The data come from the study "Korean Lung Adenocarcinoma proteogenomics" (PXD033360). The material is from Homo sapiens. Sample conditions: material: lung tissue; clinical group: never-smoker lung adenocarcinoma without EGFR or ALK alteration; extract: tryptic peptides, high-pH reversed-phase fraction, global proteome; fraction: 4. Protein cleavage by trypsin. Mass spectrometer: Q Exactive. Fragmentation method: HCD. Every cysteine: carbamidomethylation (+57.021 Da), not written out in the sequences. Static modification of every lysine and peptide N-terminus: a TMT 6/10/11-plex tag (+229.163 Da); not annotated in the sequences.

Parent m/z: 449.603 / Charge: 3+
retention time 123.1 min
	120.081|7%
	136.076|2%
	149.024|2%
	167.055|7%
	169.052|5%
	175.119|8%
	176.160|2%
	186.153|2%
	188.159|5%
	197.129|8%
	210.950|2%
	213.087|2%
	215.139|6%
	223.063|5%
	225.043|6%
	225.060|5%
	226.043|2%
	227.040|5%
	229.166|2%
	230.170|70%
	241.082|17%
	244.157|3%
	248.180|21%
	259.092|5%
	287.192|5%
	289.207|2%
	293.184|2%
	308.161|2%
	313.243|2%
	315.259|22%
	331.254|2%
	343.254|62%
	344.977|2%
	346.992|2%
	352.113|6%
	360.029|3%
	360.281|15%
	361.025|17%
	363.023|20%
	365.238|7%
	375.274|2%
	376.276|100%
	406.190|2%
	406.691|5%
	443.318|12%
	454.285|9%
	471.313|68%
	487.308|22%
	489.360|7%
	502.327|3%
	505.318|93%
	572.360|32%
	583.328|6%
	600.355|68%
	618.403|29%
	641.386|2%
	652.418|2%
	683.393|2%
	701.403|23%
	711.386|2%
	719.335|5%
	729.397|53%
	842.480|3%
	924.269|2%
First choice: LQEELEK
Posterior probability: 55%
Competing matches: LQEEIEK (35%)
Leucine and isoleucine cannot be told apart here.
Measured neutral mass: 1345.787 Da
Assignments for the leading candidate: y1 (376.28), y2 (505.32), tag ion (230.17), b3 (600.36), b2 (471.31), b1 (343.25), b4 (729.40), a3 (572.36), y3 (618.40), a4 (701.40), y2-H2O (487.31), a1 (315.26), EE-H2O internal (241.08), a2 (443.32), b2-NH3 (454.29), b3-NH3 (583.33), EE internal (259.09), y2-H2O^2 (244.16), b5 (842.48), b4-H2O (711.39)